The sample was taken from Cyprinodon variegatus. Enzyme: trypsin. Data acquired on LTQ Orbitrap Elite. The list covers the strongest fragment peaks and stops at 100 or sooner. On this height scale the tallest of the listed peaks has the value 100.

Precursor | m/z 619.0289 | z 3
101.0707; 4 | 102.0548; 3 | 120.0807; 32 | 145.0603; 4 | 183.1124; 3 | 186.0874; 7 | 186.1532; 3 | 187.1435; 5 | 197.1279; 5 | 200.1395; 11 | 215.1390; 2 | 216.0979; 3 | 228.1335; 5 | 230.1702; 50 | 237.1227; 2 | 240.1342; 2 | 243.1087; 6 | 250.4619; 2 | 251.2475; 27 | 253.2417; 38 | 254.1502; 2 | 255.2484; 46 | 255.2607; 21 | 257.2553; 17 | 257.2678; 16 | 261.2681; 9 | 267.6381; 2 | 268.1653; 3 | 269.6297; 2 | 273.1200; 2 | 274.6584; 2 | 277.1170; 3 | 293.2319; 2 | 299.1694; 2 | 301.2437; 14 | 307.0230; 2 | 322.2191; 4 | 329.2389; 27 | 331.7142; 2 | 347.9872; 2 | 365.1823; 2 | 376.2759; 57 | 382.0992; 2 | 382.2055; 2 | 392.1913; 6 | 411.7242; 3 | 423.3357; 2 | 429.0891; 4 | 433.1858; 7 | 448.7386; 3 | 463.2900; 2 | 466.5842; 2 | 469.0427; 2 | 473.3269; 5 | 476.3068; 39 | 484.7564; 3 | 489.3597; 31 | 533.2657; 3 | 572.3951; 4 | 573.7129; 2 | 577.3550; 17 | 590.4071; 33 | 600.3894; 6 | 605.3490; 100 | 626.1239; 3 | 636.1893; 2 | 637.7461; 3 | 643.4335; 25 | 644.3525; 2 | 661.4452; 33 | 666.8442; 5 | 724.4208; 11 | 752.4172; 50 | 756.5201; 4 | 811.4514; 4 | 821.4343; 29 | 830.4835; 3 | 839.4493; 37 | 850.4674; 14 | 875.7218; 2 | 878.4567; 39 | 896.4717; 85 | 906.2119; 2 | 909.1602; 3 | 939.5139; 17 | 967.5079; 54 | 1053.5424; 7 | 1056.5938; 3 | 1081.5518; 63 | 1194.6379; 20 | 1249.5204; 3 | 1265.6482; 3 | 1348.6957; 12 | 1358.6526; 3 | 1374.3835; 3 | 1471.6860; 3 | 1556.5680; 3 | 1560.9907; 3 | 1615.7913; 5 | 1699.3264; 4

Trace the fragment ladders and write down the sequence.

Precursor at m/z 619.0289 and 3+, hence neutral mass 1854.065 Da.

y fragments, read from the C-terminus, starting with one water and one proton (19.018):
y1 376.2759: +357.2581 = K(+229.16)
y2 489.3597: +113.0838 = L/I
y3 590.4071: +101.0474 = T
y4 661.4452: +71.0381 = A
The whole peptide (MH+) lies 1193.63 above the last y ion, matching an unread stretch

b ladder, read from the N-terminal end, beginning with a proton (1.007):
b1 329.2389: +328.2316 = V with the terminal +229.16
b2 476.3068: +147.0679 = F
b3 605.3490: +129.0422 = E
b4 752.4172: +147.0682 = F
b5 839.4493: +87.0321 = S
b6 896.4717: +57.0224 = G
b7 967.5079: +71.0362 = A
b8 1081.5518: +114.0439 = N
b9 1194.6379: +113.0861 = L/I

Peptide: [+229.1629]-VFEFSGANLATLK[+229.1629] | calculated mass: 1854.066 Da. Note that the steps do not separate L from I.

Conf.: confident
Explained peaks: 376.2759 y1; 489.3597 y2; 590.4071 y3; 661.4452 y4; 329.2389 b1; 476.3068 b2; 605.3490 b3; 752.4172 b4; 839.4493 b5; 896.4717 b6; 967.5079 b7; 1081.5518 b8; 1194.6379 b9; 572.3951 y3-H2O; 643.4335 y4-H2O; 322.2191 y4-H2O++; 756.5201 y5-H2O; 821.4343 b5-H2O; 878.4567 b6-H2O; 301.2437 a1; 577.3550 a3; 724.4208 a4; 811.4514 a5; 939.5139 a7; 145.0603 int. SG; 186.0874 int. AN; 187.1435 int. TL-CO; 197.1279 int. TL-H2O; 200.1395 int. NL-CO; 215.1390 int. TL; 216.0979 int. SGA; 228.1335 int. NL; 243.1087 int. GAN; 277.1170 int. FE; 299.1694 int. ANL; 102.0548 imm. E; 120.0807 imm. F; 230.1702 whole tag